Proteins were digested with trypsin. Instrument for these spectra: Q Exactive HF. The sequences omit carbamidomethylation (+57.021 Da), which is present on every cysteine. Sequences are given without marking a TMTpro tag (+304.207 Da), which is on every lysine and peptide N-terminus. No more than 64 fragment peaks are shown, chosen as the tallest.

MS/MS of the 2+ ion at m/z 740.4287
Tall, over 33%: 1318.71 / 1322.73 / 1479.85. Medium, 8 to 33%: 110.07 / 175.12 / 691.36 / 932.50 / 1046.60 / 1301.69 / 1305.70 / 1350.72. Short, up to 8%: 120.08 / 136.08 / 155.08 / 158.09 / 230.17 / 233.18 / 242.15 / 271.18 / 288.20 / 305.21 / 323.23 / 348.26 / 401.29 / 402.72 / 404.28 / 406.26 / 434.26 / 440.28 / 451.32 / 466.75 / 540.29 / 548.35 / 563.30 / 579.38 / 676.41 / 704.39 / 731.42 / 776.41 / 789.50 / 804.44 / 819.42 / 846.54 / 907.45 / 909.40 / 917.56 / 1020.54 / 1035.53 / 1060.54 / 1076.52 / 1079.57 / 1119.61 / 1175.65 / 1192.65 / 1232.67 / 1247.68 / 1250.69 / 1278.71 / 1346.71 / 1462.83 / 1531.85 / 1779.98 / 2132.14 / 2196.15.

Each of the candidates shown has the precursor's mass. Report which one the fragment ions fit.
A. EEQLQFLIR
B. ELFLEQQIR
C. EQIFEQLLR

Option A.

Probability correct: 0.99
Fragment assignments:
| m/z | ion |
|---|---|
| 120.08 | imm. F |
| 158.09 | y1-NH3 |
| 175.12 | y1 |
| 271.18 | y2-NH3 |
| 288.20 | y2 |
| 305.21 | whole tag |
| 401.29 | y3 |
| 406.26 | a1 |
| 434.26 | b1 |
| 548.35 | y4 |
| 563.30 | b2 |
| 676.41 | y5 |
| 691.36 | b3 |
| 731.42 | prec-H2O^2 |
| 789.50 | y6 |
| 804.44 | b4 |
| 917.56 | y7 |
| 932.50 | b5 |
| 1046.60 | y8 |
| 1079.57 | b6 |
| 1192.65 | b7 |
| 1479.85 | prec |